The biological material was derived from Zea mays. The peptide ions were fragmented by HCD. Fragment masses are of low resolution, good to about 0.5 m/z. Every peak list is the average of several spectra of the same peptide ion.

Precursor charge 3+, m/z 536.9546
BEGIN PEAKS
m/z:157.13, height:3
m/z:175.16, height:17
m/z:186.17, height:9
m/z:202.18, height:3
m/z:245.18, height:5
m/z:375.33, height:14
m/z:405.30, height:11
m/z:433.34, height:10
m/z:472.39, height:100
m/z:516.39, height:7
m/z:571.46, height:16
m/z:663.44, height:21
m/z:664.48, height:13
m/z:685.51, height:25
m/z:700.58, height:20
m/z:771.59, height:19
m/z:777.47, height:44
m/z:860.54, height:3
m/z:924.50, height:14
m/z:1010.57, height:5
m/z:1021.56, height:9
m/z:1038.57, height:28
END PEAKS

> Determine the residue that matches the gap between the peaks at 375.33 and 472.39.
The gap comes to 97.06. The residue that fits is proline (P), residue mass 97.05.

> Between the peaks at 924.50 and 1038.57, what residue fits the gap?
The spacing of 114.07 matches asparagine (N), whose residue mass is 114.04.

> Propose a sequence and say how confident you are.
  RYLTENFNVPLSR | 0.99

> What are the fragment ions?
* 157.13 = y1-18
* 175.16 = y1
* 245.18 = y2-17
* 375.33 = y3
* 405.30 = a3
* 433.34 = b3
* 472.39 = y4
* 516.39 = b4-18
* 571.46 = y5
* 663.44 = b5
* 685.51 = y6
* 777.47 = b6
* 924.50 = b7
* 1010.57 = a8
* 1021.56 = b8-17
* 1038.57 = b8

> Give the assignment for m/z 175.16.
The identity of the m/z 175.16 peak is y1: the last residue (R), charge 1+.